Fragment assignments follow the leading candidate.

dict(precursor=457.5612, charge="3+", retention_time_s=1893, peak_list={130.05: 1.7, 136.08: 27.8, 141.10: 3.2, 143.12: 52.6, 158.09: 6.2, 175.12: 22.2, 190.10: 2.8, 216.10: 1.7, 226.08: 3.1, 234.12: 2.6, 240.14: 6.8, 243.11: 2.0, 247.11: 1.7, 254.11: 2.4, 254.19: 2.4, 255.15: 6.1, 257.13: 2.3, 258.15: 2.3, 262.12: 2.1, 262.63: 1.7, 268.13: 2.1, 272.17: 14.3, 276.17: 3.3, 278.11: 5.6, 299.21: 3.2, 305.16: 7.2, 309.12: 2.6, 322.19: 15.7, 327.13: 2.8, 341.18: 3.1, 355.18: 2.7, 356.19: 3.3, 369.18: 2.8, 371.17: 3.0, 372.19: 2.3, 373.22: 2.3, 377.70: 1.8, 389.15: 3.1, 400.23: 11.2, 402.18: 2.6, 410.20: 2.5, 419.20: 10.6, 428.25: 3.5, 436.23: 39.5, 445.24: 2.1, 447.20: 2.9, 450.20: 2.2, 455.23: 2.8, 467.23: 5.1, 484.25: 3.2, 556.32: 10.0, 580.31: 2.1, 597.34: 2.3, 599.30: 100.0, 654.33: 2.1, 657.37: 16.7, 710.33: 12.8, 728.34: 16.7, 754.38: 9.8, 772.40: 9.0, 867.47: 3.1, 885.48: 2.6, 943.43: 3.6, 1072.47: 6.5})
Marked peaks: 175.12: y1 +R | 322.19: y2 +F | 436.23: y3 +N | 599.30: y4 +Y | 728.34: y5 +E | 943.43: y7 +NT | 1072.47: y8 +E | 299.21: b2 +[+57.0215]-LK | 428.25: b3 +E | 158.09: y1-17 | 305.16: y2-17 | 419.20: y3-17 | 710.33: y5-18 | 141.10: b2-18(2+) | 377.70: b6-18(2+) | 143.12: a1 | 216.10: int NT | 234.12: int NF-28 | 240.14: int KE-18 | 258.15: int KE | 262.12: int NF | 278.11: int YN | 372.19: int KEN | 136.08: imm Y
Rank 1: [+57.0215]-LKENTEYNFR, probability 0.70
Neutral mass: 1369.662 Da

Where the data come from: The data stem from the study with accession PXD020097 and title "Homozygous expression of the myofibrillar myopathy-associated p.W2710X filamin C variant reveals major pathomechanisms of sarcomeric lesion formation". Derived from Mus musculus. The sample: material: soleus muscle fiber sarcoplasm, laser-microdissected; extract: tryptic digest. Digestion was done with trypsin. Acquired on Q Exactive.